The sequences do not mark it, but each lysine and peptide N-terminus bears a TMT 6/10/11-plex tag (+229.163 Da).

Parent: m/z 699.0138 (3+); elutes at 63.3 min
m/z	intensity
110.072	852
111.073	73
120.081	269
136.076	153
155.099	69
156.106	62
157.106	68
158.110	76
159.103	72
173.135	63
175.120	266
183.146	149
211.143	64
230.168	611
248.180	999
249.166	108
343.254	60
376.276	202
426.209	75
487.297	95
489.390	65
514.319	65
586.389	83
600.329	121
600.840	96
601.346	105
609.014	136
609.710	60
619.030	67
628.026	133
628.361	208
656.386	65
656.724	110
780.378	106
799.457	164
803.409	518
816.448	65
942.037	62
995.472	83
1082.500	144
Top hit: LGGGSSDPLSSQSFSFHR
Estimated probability: 90%
Calculated monoisotopic mass: 2094.0333 Da; Error: -6.6 ppm; Matched intensity: 45%; Cleavages seen: 8 of 17; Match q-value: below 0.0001; From protein: Syntrophin beta 1 (SNTB1, A0A5F5PNE8); Location: 222-239; Protein's organism: Equus caballus; Neutral mass: 2094.020 Da
Marked peaks: 110.072 (imm. H) | 120.081 (imm. F) | 175.120 (y1) | 230.168 (whole tag) | 343.254 (b1) | 514.319 (b4) | 601.346 (b5) | 780.378 (y6) | 803.409 (b7) | 995.472 (y8) | 1082.500 (y9)

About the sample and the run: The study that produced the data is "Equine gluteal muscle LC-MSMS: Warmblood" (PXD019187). Taxon: Equus caballus. Sample details: strain: Warmblood; material: gluteus medius muscle; mixed groups: myofibrillar myopathy and control horses in one TMT10 set; extract: RIPA buffer protein extract, tryptic peptides. Protein cleavage by trypsin. Instrument = Q Exactive HF.